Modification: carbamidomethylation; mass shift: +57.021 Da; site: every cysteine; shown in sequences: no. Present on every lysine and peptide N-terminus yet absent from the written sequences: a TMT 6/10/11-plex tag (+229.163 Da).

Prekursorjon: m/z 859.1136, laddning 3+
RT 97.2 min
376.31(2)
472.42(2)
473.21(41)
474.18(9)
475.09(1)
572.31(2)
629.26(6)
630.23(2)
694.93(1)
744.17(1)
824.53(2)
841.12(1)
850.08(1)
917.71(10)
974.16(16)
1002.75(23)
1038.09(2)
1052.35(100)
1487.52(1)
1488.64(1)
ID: NSEICQEVQAVCDALGVPK (90%)
Mods: only the fixed ones | Molecular formula: C103[13C]8H185N27[15N]2O36S2 | Monoisotopic mass: 2574.3188 Da | Precursor mass error: +0.1 ppm | Matched intensity: 93% | Bonds covered: 5 of 18 | Source protein: Protein FAM98B (Fam98b, Q80VD1) | Protein positions: 143-161 | Measured neutral mass: 2574.319 Da
Interpreted peaks: 1052.35 = b17^2; 473.21 = y2; 1002.75 = b16^2; 974.16 = b15^2; 917.71 = b14^2; 474.18 = y2 isotope; 629.26 = y4; 572.31 = y3; 630.23 = y4 isotope; 1487.52 = b11

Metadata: The sample is from Mus musculus. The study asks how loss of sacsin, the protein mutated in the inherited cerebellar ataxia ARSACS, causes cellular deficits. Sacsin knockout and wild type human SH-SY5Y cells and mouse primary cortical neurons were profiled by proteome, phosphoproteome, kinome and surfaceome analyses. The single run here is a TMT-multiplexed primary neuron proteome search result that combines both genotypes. Proteolysis was carried out with trypsin. Fragmentation method: CID. Low-resolution MS/MS; allow 0.5 m/z on fragment masses.